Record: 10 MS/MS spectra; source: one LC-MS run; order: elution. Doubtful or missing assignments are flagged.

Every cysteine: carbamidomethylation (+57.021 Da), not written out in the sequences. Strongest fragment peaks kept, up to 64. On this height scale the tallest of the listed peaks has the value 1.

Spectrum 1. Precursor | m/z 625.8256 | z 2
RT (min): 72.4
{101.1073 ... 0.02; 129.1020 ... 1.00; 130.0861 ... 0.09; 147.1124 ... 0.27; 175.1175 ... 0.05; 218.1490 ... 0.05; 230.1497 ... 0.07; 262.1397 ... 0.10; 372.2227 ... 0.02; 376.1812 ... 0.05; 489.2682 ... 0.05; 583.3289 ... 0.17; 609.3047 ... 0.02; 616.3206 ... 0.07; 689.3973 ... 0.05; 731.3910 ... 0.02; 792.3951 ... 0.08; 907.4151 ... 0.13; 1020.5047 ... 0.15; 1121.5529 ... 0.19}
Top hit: KTIDTAMLNDK picked at isotope +1 (confident)
Protein's organism: Pseudomonas putida
Measured neutral mass: 1249.637 Da (M+1 peak)
Peak assignments: 101.1073: a1+ | 129.1020: y1-H2O+ | 130.0861: y1-NH3+ | 147.1124: y1+ | 230.1497: b2+ | 262.1397: y2+ | 376.1812: y3+ | 489.2682: y4+ | 616.3206: precursor-H2O++ | 792.3951: y7+ | 907.4151: y8+ | 1020.5047: y9+ | 1121.5529: y10+

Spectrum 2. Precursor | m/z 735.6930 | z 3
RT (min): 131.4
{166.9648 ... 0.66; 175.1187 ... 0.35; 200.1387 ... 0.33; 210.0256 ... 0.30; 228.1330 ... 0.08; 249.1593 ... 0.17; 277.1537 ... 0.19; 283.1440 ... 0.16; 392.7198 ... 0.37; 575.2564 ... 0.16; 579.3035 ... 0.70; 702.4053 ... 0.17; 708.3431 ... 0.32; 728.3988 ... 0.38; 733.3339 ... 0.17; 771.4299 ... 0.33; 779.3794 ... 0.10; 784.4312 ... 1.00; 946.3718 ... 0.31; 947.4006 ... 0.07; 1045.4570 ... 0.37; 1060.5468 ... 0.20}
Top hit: MLDEREGDVPPALAGQSFNR picked at isotope +3 (probable)
Protein's organism: Pseudomonas putida
Measured neutral mass: 2204.057 Da (M+3 peak)
Peak assignments: 175.1187: y1+ | 579.3035: y11++ | 708.3431: y6+ | 779.3794: y7+ | 1045.4570: b9+ | 1060.5468: y10+

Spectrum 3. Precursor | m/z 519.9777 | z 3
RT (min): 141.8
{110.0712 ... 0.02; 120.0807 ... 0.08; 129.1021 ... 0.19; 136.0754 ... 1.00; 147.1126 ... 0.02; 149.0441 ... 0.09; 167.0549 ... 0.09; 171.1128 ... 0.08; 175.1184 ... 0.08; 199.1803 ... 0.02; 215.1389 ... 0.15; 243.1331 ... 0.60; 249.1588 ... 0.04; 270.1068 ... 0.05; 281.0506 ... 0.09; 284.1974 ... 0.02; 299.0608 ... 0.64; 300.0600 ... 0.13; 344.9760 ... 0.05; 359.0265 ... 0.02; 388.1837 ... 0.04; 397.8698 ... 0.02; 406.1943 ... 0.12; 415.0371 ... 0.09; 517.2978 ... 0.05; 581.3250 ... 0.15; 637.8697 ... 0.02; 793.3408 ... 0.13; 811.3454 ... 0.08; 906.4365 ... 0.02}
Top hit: IGLLGAN(+0.98)GTGKTTLLK (likely)
Measured neutral mass: 1556.911 Da
Peak assignments: 129.1021: y1-H2O+ | 147.1126: y1+ | 171.1128: b2+ | 284.1974: b3+ | 517.2978: y10++ | 581.3250: y12++ | 637.8697: y13++

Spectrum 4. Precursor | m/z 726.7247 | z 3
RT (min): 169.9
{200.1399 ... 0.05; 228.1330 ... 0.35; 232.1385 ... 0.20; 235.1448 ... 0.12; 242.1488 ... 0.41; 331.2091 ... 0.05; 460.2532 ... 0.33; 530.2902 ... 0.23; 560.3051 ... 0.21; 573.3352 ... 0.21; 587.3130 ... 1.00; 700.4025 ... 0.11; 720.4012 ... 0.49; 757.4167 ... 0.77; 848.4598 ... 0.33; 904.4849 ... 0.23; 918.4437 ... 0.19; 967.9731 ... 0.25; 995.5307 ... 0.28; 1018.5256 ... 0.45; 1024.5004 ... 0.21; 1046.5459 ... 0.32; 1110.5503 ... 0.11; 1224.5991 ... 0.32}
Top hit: YVKEILANDINFGIGPAGTGK picked at isotope +1 (probable)
Protein's organism: Pseudomonas putida
Measured neutral mass: 2177.152 Da (M+1 peak)
Peak assignments: 200.1399: internal-IN-CO | 228.1330: internal-IN | 235.1448: a2+ | 530.2902: y6+ | 587.3130: y7+ | 700.4025: y8+ | 757.4167: y9+ | 904.4849: y10+ | 1018.5256: y11+ | 1046.5459: b9+

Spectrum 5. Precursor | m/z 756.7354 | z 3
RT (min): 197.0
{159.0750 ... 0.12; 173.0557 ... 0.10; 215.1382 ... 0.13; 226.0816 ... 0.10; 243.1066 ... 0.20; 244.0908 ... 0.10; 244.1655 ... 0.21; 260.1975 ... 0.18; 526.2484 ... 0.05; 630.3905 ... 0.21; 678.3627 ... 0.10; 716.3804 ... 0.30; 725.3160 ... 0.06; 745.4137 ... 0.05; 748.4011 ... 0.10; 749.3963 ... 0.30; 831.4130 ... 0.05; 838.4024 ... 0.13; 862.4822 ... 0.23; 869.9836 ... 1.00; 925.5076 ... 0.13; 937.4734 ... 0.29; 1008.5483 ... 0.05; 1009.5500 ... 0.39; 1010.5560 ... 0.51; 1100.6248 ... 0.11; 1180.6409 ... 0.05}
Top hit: SAQNQPLDAEIELLDVRDLK picked at isotope +1 (probable)
Protein's organism: Pseudomonas putida
Measured neutral mass: 2267.184 Da (M+1 peak)
Peak assignments: 159.0750: b2+ | 260.1975: y2+ | 526.2484: internal-PLDAE | 630.3905: y5+ | 745.4137: y6+ | 869.9836: y15++ | 925.5076: y16-NH3++ | 1100.6248: y9+

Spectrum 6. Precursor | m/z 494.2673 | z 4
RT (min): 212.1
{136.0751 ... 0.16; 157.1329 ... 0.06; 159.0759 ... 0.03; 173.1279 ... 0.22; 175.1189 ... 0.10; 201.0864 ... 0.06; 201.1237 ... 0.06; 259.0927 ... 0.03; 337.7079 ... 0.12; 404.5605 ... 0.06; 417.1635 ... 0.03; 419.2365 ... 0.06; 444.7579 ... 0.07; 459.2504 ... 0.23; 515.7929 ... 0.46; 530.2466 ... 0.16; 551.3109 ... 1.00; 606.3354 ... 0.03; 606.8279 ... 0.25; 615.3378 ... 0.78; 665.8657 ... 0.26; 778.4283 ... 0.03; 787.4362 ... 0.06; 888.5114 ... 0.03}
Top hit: LSAEELTQALNEVRPFR picked at isotope +1 (confident)
Protein's organism: Pseudomonas putida
Measured neutral mass: 1973.040 Da (M+1 peak)
Peak assignments: 159.0759: internal-SA | 173.1279: a2+ | 175.1189: y1+ | 201.0864: internal-AE | 201.1237: b2+ | 259.0927: internal-EE | 337.7079: y5++ | 417.1635: internal-SAEE | 419.2365: y3+ | 459.2504: y7++ | 515.7929: y8++ | 530.2466: b5+ | 551.3109: y9++ | 606.3354: y10-H2O++ | 606.8279: y10-NH3++ | 615.3378: y10++ | 665.8657: y11++

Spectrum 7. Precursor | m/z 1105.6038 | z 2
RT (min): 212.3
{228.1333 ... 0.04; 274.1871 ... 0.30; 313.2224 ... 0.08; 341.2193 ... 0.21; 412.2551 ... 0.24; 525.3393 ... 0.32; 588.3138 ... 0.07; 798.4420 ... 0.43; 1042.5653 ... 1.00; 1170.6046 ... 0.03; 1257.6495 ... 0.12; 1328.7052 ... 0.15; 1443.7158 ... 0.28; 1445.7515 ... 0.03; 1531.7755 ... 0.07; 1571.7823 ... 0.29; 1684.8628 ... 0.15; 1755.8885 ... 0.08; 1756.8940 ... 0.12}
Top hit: IGGLLALQDASQPFPLQADVR picked at isotope +1 (confident)
Protein's organism: Pseudomonas putida
Measured neutral mass: 2209.193 Da (M+1 peak)
Peak assignments: 228.1333: b3+ | 274.1871: y2+ | 313.2224: a4+ | 341.2193: b4+ | 525.3393: b6+ | 588.3138: y5+ | 798.4420: y7+ | 1042.5653: y9+ | 1170.6046: y10+ | 1257.6495: y11+ | 1328.7052: y12+ | 1443.7158: y13+ | 1571.7823: y14+ | 1684.8628: y15+ | 1755.8885: y16+ | 1756.8940: y16+ 13C

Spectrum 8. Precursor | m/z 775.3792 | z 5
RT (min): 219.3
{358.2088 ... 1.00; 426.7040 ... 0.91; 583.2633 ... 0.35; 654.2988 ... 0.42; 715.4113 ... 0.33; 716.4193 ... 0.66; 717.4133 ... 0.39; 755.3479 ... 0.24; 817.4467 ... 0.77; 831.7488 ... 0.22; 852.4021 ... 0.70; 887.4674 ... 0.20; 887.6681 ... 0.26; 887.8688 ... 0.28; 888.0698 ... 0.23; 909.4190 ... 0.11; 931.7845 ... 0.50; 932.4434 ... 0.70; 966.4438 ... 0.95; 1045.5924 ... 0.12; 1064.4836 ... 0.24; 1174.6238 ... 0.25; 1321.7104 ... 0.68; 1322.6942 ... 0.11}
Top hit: SHESILHEIEEMRDKVPGFTGVVSDLGGPTANMYR picked at isotope +1 (possible)
Measured neutral mass: 3871.860 Da (M+1 peak)
Peak assignments: 426.7040: y7++ | 583.2633: y4+ | 654.2988: y5+ | 755.3479: y6+ | 852.4021: y7+ | 909.4190: y8+ | 931.7845: b25+++ | 966.4438: y9+

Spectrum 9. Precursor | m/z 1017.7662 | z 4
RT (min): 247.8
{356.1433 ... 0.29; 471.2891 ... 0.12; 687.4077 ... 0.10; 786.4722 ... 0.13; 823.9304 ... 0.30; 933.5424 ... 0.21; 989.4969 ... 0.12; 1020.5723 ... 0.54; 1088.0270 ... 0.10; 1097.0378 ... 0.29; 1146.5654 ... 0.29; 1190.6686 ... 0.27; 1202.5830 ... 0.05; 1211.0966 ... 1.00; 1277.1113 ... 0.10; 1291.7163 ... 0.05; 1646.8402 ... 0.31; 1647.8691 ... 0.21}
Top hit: ELQAMLGHSVQLHSIGEFSQVEPEETGLSFVENAILK picked at isotope +1 (probable)
Protein's organism: Pseudomonas putida
Measured neutral mass: 4067.036 Da (M+1 peak)
Peak assignments: 356.1433: internal-EPE | 687.4077: y6+ | 786.4722: y7+ | 823.9304: y15++ | 933.5424: y8+ | 989.4969: b18++ | 1020.5723: y9+ | 1088.0270: b20-H2O++ | 1097.0378: b20++ | 1146.5654: b21++ | 1190.6686: y11+ | 1202.5830: b22-NH3++ | 1211.0966: b22++ | 1291.7163: y12+ | 1646.8402: y15+

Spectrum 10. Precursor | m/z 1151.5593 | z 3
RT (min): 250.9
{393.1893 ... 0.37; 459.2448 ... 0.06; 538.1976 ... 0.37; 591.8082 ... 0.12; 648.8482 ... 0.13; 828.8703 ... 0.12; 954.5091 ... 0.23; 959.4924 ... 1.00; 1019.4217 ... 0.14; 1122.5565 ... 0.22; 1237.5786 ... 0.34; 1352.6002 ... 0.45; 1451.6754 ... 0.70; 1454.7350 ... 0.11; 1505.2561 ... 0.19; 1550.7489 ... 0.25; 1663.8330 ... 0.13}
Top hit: MDGAYPQQQPLDGSSVLLVVDDYPENLISMR picked at isotope +2 (probable)
Protein's organism: Pseudomonas putida
Measured neutral mass: 3451.656 Da (M+2 peak)
Peak assignments: 393.1893: y3+ | 538.1976: b5+ | 959.4924: y8+ | 1019.4217: b9+ | 1122.5565: y9+ | 1237.5786: y10+ | 1352.6002: y11+ | 1451.6754: y12+ | 1550.7489: y13+ | 1663.8330: y14+

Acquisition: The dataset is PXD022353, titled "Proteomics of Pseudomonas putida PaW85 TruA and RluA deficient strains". The sample was prepared from Pseudomonas putida KT2440. Enzymatic digestion was performed using trypsin. Note that the instrument was LTQ Orbitrap XL.